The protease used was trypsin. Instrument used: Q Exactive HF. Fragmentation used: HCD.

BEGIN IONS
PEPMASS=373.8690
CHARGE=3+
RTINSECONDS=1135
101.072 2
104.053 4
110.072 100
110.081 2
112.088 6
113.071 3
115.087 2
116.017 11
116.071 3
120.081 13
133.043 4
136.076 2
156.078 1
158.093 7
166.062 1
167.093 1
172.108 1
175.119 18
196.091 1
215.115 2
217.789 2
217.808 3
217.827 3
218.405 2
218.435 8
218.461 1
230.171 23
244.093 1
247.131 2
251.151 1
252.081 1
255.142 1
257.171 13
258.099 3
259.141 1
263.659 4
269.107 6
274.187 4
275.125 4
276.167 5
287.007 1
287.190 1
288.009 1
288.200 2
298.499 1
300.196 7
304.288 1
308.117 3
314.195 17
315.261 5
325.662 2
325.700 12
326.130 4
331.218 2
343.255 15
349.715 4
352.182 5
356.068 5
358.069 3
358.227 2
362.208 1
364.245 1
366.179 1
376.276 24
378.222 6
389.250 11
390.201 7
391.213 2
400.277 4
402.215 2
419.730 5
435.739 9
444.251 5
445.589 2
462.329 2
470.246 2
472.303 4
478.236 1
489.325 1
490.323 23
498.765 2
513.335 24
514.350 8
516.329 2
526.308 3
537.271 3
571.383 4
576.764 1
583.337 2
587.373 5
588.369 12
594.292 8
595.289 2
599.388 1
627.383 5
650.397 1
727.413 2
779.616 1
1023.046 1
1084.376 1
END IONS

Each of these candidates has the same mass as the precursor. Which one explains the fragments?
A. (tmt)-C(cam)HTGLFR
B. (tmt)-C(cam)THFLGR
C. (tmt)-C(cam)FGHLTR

C, i.e. (tmt)-C(cam)FGHLTR.

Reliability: firm
Peak assignments: 175.119 [y1], 276.167 [y2], 389.250 [y3], 526.308 [y4], 263.659 [y4^2], 583.337 [y5], 390.201 [b1], 537.271 [b2], 594.292 [b3], 366.179 [b4^2], 158.093 [y1-NH3], 259.141 [y2-NH3], 255.142 [y4-NH3^2], 362.208 [a1], 110.072 [immonium H], 112.088 [immonium R-NH3], 120.081 [immonium F], 133.043 [immonium C(cam)], 230.171 [tag ion]